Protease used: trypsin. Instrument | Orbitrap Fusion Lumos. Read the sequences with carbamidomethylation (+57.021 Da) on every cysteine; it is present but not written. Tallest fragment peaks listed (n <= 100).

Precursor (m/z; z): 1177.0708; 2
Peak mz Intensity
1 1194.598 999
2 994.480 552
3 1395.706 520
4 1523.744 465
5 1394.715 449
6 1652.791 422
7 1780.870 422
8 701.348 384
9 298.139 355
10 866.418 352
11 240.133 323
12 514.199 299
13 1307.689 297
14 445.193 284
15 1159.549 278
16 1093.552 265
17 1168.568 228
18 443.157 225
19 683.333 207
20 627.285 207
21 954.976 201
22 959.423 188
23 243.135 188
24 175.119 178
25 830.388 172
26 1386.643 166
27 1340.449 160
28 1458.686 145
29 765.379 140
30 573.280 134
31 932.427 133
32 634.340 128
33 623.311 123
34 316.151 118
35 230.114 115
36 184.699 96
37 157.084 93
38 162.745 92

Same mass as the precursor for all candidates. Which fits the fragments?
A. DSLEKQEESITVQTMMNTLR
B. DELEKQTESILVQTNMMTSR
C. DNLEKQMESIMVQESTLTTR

It is A, DSLEKQEESITVQTMMNTLR.

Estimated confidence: high, 99%
Peak assignments:
* 175.119 = y1
* 230.114 = int(QT)
* 243.135 = int(LE)
* 298.139 = b3-H2O
* 316.151 = b3
* 445.193 = b4
* 573.280 = b5
* 634.340 = y5
* 683.333 = b6-H2O
* 701.348 = b6
* 765.379 = y6
* 830.388 = b7
* 866.418 = y7
* 954.976 = y16 2+
* 959.423 = b8
* 994.480 = y8
* 1093.552 = y9
* 1159.549 = b10
* 1168.568 = prec-NH3 2+
* 1194.598 = y10
* 1307.689 = y11
* 1394.715 = y12
* 1523.744 = y13
* 1652.791 = y14
* 1780.870 = y15